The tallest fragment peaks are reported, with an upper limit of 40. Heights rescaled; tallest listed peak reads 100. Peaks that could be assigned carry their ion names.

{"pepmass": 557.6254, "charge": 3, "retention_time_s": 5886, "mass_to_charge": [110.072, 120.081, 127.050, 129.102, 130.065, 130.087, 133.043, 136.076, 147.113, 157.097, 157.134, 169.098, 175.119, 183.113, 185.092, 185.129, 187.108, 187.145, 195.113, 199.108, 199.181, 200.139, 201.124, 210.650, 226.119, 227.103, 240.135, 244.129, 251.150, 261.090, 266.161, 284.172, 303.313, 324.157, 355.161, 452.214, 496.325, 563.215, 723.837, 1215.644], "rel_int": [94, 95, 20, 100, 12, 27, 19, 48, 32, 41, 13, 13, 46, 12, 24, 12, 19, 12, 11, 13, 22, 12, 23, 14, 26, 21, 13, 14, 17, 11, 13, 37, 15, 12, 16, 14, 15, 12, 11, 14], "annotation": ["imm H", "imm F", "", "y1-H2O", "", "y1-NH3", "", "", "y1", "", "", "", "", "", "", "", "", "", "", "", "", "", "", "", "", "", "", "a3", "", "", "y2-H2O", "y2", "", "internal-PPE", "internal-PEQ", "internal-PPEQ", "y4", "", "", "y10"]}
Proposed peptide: GDVSPPEQAFFVLHK, probability 90%
PTMs: none | Formula: C78H115N19O22 | Backbone bonds with an ion: 4 of 14 | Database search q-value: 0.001 | Protein match: Interleukin-33 (Il33, Q8BVZ5) | Protein positions: 207-221 | Taxon: Mus musculus | Neutral mass: 1669.854 Da | Residues the ladder does not order: G1-P5, P6-F11, V12-L13

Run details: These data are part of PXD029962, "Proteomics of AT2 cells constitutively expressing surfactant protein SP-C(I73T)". This sample is of Mus musculus origin. Conditions of this sample: strain: C57BL/6J; material: isolated lung alveolar type 2 cells; genotype: wild type (WT/CreERT). Proteins were digested with trypsin. Fragment spectra were generated by HCD and measured on Q Exactive HF.